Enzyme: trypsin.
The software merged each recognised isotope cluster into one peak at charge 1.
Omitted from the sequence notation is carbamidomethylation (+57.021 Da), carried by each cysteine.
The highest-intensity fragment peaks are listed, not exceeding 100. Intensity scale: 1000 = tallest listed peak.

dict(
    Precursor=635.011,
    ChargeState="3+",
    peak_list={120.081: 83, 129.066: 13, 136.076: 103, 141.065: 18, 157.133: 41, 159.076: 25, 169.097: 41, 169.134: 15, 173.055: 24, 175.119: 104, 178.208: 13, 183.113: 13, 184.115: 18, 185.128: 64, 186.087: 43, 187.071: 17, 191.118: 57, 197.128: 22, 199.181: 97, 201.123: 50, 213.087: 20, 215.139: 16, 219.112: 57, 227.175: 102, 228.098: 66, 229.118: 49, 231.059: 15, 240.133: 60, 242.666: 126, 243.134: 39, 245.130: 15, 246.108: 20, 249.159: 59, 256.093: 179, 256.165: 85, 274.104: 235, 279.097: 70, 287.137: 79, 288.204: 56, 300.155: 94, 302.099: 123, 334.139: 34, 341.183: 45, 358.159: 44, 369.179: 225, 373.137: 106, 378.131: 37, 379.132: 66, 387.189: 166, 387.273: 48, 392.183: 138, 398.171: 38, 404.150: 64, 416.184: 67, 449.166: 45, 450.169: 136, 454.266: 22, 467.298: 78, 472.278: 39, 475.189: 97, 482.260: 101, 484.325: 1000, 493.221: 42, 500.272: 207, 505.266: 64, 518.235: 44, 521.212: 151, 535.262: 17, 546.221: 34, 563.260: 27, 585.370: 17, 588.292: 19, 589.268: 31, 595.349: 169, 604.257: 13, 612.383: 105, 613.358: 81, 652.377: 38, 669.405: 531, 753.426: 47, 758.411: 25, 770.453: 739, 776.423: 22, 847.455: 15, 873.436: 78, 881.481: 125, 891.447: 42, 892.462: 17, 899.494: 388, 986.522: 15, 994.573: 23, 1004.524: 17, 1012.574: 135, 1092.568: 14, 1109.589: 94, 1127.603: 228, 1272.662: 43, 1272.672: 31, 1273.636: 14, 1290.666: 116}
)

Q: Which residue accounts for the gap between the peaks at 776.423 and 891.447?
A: The separation is 115.024, consistent with aspartate (D) at residue mass 115.027.

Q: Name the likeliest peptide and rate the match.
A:
  DGTLLLYDLETGQPVLR, probability 0.99

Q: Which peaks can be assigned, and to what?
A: 175.119 y1, 288.204 y2, 387.273 y3, 484.325 y4, 242.666 y4^2, 612.383 y5, 669.405 y6, 770.453 y7, 899.494 y8, 1012.574 y9, 1127.603 y10, 1290.666 y11, 173.055 b2, 274.104 b3, 387.189 b4, 500.272 b5, 613.358 b6, 776.423 b7, 891.447 b8, 1004.524 b9, 467.298 y4-NH3, 652.377 y6-NH3, 753.426 y7-NH3, 881.481 y8-H2O, 994.573 y9-H2O, 1109.589 y10-H2O, 1272.662 y11-H2O, 256.093 b3-H2O, 369.179 b4-H2O, 482.260 b5-H2O, 595.349 b6-H2O, 758.411 b7-H2O, 873.436 b8-H2O, 986.522 b9-H2O, 1273.636 b12-H2O, 246.108 a3, 472.278 a5, 141.065 internal-GT-H2O, 159.076 internal-GT, 169.134 internal-PV-CO, 186.087 internal-GQ, 197.128 internal-PV, 199.181 internal-LL-CO, 201.123 internal-DL-CO, 215.139 internal-TL, 227.175 internal-LL, 229.118 internal-DL, 243.134 internal-LE, 279.097 internal-YD, 287.137 internal-TGQ, 358.159 internal-DLE, 392.183 internal-LYD, 505.266 internal-LLYD, 136.076 immonium Y

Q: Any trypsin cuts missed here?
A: The peptide contains none.

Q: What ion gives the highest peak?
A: m/z 484.325 is identified as y4, representing the last 4 residues (PVLR), charge 1+.

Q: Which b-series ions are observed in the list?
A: b2, b3, b4, b5, b6, b7, b8 and b9.